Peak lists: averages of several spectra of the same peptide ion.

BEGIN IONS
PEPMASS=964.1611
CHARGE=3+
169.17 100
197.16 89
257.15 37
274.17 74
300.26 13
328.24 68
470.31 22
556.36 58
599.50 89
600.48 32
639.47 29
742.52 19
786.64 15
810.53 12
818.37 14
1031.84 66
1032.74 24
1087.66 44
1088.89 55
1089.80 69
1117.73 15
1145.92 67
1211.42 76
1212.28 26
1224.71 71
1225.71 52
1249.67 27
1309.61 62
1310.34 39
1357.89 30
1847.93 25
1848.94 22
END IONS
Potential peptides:
1) LC(cam)PVMLDTLGPEIQVHNSTGEPIELK - 90%
Formula: C126H208N32O41S2; Theoretical neutral mass: 2889.4616 Da; Explained intensity: 53%; Backbone bonds with an ion: 9 of 25; Order not shown by the fragments: L1-C2, P3-V4, T8-L9, G10-V15, N17-E21, P22-K26
Explained peaks: 599.50 -> y5, 1211.42 -> y22 2+, 274.17 -> b2, 1224.71 -> y11, 1145.92 -> y21 2+, 1031.84 -> y19 2+, 1309.61 -> y24 2+, 1088.89 -> y20 2+, 1225.71 -> y11 M+1, 1087.66 -> y10, 600.48 -> y5 M+1, 1847.93 -> y17, 1848.94 -> y17 M+1, 470.31 -> b4, 300.26 -> y5 2+

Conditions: Species sampled: Zea mays. Method used for fragmentation: HCD. MS2 resolution: low (0.5 m/z tolerance).